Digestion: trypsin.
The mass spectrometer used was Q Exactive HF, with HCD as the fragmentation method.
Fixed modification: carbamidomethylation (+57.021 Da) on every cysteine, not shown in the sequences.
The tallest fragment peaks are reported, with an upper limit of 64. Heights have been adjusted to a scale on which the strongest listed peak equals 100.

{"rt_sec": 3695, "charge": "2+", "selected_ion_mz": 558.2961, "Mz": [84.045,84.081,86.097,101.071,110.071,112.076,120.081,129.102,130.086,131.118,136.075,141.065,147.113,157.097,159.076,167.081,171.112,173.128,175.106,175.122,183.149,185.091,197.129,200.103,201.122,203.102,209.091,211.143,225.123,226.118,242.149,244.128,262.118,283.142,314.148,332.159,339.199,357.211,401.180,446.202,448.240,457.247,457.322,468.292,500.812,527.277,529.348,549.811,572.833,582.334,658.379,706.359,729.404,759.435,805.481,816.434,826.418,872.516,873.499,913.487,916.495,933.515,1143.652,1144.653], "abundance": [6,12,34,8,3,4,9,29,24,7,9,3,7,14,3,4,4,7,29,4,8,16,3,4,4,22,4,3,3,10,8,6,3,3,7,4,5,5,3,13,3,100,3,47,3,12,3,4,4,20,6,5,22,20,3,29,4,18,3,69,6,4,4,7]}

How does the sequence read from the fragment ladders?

Precursor neutral mass is 1114.578 Da (m/z 558.2961, charge state 2+).

y ladder (C-terminus first), start = water + proton (19.018):
y(n) 468.292: +449.274 = a gap, left open
y(n) 582.334: +114.042 = N
y(n) 729.404: +147.070 = F
y(n) 816.434: +87.030 = S
y(n) 913.487: +97.053 = P
Last y ion to whole peptide (MH+): 202.10 = possibly T + T

Together the steps give <gap 202.10>PSFN<gap 449.274>, with each open stretch written as its mass.

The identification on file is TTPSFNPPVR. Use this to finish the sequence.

- TT: calculated 202.095, observed 202.10
- PPVR: calculated 449.275, observed 449.274
Total: 1114.577 Da calculated, 1114.578 Da from the precursor.

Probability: 99%
Fragment annotation: 120.081 [immonium F], 175.106 [a2], 185.091 [b2-H2O], 197.129 [internal PV], 203.102 [b2], 262.118 [internal FN], 314.148 [internal PSF-H2O], 332.159 [internal PSF], 446.202 [internal PSFN], 448.240 [y8-H2O++], 457.247 [y8++], 468.292 [y4], 582.334 [y5], 729.404 [y6], 816.434 [y7], 913.487 [y8]